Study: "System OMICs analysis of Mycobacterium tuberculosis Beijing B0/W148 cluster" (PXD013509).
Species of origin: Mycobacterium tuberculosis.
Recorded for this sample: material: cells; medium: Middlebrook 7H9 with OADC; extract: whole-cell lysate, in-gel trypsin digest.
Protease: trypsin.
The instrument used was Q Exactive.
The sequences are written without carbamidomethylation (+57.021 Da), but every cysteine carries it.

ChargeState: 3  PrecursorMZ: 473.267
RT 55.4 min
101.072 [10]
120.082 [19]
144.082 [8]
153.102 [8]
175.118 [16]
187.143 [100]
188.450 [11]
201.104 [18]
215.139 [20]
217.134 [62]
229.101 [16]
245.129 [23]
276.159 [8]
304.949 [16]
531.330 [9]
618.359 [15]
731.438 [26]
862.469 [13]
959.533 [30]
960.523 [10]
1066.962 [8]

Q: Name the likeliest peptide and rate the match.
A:
1. TLPFPMLSDIKR (confidence 99%)

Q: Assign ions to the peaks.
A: 120.082 imm. F, 175.118 y1+, 187.143 a2+, 201.104 internal PM-CO, 215.139 b2+, 217.134 internal PF-CO, 229.101 internal PM, 245.129 internal PF, 531.330 y4+, 618.359 y5+, 731.438 y6+, 862.469 y7+, 959.533 y8+

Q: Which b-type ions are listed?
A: b2.